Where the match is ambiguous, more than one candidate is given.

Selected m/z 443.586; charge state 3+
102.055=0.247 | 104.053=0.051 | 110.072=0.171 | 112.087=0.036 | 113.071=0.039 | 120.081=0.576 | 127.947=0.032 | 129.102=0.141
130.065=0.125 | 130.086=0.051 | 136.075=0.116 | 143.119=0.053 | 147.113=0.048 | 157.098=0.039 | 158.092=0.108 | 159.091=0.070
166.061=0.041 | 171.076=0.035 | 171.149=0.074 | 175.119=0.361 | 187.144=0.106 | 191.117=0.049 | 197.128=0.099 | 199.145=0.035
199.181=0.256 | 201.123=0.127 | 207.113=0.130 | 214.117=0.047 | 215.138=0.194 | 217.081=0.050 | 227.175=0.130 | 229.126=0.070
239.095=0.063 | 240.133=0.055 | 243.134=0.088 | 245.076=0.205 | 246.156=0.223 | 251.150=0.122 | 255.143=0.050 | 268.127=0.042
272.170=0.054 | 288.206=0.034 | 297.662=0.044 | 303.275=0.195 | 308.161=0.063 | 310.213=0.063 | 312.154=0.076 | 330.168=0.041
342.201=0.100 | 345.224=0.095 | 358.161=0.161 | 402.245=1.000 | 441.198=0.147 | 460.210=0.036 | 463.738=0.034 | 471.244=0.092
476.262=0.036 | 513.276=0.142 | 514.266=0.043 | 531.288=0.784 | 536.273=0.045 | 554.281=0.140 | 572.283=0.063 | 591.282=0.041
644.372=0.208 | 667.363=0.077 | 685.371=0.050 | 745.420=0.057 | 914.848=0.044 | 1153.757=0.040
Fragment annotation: 175.12 -> y1+ | 246.16 -> y2+ | 345.22 -> y3+ | 402.25 -> y4+ | 531.29 -> y5+ | 644.37 -> y6+ | 745.42 -> y7+ | 227.18 -> b2+ | 342.20 -> b3+ | 471.24 -> b4+ | 685.37 -> b6+ | 158.09 -> y1-NH3+ | 513.28 -> y5-H2O+ | 514.27 -> y5-NH3+ | 667.36 -> b6-H2O+ | 199.18 -> a2+ | 129.10 -> GV-CO internal | 157.10 -> GV internal | 187.14 -> LT-CO internal | 197.13 -> LT-H2O internal | 215.14 -> LT internal | 217.08 -> DE-CO internal | 243.13 -> EL internal | 245.08 -> DE internal | 358.16 -> LDE internal | 102.06 -> immonium E | 112.09 -> immonium R-NH3
Proposed sequence: LLDELTLEGVAR 99%
Modified residues: none
Elemental formula: C58H101N15O20
Theoretical neutral mass: 1327.7347 Da
Share of listed intensity explained: 59%
Bonds covered: 10 of 11
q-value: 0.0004
Protein: NAD-dependent protein deacetylase sirtuin-2 (SIRT2, Q8IXJ6)
Protein's organism: Homo sapiens
Precursor neutral mass: 1327.736 Da

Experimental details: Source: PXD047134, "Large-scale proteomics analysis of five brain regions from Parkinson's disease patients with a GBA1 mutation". The biological source of the sample is Homo sapiens. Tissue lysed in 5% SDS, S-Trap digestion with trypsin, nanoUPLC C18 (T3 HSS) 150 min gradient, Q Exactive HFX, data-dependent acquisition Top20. Sample conditions: material: brain tissue; clinical group: control. The peptides come from proteins digested with trypsin. Fragmentation: HCD.